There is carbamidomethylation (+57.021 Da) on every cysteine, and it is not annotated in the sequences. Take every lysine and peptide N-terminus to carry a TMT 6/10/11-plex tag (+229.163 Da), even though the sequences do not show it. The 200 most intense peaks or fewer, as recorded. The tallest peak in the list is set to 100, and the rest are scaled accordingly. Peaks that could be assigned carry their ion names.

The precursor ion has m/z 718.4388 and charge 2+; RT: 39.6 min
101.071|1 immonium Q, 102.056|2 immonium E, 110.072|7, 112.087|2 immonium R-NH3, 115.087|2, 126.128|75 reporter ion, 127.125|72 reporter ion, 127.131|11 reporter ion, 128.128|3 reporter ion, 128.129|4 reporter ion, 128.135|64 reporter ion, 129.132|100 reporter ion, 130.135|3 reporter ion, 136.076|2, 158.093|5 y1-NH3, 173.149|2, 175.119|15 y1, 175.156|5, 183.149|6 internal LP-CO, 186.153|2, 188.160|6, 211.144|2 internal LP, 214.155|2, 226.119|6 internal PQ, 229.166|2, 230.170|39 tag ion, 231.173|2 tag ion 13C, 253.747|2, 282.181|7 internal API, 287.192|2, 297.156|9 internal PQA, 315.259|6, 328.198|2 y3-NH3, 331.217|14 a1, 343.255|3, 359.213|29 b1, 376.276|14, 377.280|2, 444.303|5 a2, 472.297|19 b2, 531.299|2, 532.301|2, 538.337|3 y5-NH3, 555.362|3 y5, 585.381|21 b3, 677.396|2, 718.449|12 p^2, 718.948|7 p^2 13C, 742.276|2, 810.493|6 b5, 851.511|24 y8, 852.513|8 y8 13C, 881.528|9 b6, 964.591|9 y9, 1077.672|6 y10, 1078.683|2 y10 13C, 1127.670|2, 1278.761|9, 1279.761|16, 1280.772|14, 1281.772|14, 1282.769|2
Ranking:
- EILPQAPIAVR - near certain, 99%
Modifications: only the fixed ones
Matched intensity: 83%
Backbone bonds with an ion: 6 of 10
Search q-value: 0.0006
From protein: Enoyl-CoA hydratase domain-containing protein 2, mitochondrial (echdc2, A0A8M1PM54)
Protein positions: 239-249
Precursor neutral mass: 1434.863 Da
Residues the ladder does not order: P4-Q5, P7-V10

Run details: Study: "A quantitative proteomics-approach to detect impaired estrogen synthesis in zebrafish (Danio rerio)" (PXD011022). This one is from Danio rerio. Enzymatic digestion was performed using trypsin. Mass spectrometer used: Q Exactive.